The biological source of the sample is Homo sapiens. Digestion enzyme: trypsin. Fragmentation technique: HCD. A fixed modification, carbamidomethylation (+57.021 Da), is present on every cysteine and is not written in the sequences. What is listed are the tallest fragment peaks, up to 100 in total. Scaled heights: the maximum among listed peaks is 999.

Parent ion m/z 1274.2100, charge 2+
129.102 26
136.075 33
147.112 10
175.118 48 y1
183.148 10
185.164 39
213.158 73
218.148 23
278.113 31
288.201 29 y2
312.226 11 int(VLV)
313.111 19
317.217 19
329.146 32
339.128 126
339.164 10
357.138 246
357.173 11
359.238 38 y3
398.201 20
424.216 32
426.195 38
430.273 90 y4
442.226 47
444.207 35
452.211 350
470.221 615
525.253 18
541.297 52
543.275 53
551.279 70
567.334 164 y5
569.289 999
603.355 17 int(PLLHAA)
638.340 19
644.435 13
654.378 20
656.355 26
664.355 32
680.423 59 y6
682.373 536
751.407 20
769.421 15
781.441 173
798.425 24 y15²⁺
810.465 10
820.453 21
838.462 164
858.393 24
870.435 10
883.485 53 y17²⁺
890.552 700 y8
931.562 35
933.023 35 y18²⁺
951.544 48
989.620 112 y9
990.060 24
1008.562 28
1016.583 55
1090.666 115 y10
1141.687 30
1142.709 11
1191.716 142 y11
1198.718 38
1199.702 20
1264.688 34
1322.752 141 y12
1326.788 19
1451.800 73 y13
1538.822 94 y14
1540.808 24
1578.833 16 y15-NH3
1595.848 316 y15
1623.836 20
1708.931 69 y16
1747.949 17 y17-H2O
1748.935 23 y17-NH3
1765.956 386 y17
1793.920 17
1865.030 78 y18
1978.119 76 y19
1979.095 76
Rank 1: [Acetyl]-SGGNLVLVGLGSEMTTVPLLHAAIR
Match confidence: 85%
Alternative assignments: none
Theoretical neutral mass: 2546.3890 Da; Error: +6.4 ppm; Intensity explained: 39%; Bonds covered: 18 of 24; From protein: Sorbitol dehydrogenase (SORD, Q00796); Organism: Homo sapiens